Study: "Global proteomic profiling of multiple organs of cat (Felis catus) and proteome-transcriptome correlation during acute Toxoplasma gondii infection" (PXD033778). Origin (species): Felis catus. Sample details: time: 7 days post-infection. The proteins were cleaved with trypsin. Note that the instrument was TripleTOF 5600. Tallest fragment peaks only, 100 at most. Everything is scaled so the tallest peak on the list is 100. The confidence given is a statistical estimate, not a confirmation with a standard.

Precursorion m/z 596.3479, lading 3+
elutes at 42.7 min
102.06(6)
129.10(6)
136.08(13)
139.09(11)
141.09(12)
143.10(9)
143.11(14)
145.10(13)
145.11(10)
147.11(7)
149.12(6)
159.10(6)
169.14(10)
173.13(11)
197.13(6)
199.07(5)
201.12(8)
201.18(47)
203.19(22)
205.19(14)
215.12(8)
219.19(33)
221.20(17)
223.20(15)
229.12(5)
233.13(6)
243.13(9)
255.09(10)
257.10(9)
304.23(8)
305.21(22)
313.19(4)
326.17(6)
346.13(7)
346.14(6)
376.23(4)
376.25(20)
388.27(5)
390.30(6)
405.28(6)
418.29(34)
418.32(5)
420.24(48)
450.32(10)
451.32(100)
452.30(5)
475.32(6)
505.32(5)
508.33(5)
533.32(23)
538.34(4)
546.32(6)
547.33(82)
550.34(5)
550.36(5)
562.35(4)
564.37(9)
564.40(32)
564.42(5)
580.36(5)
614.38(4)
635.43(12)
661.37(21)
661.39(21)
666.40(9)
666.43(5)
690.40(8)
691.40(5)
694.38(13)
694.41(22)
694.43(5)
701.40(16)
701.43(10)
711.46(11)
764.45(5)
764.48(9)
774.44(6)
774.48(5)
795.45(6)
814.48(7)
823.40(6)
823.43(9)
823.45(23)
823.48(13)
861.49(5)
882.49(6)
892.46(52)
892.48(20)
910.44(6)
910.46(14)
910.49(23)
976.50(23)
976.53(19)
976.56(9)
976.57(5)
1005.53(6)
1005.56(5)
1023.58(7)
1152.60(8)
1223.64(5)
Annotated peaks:
y1: 451.32
y2: 564.40
y3: 635.43
y4: 764.48
b1: 418.29
b2: 547.33
b3: 694.41
b4: 823.45
b5: 910.49
b6: 1023.58
b7: 1152.60
b8: 1223.64
b5-18: 892.48
b6-18: 1005.56
a1: 390.30
a4: 795.45
a5: 882.49
immonium E: 102.06
tag ion: 305.21
Best match: (itraq8)-LEFESLEALK(itraq8) (99%)
Modified residues: an iTRAQ 8-plex tag on the N-terminus and an iTRAQ 8-plex tag on K10
Formula: C68[13C]14H135N17[15N]2O24
Error: -6.7 ppm
Explained intensity: 33%
Cleavages seen: 9 of 9
Measured neutral mass: 1786.022 Da
Order taken from the database: none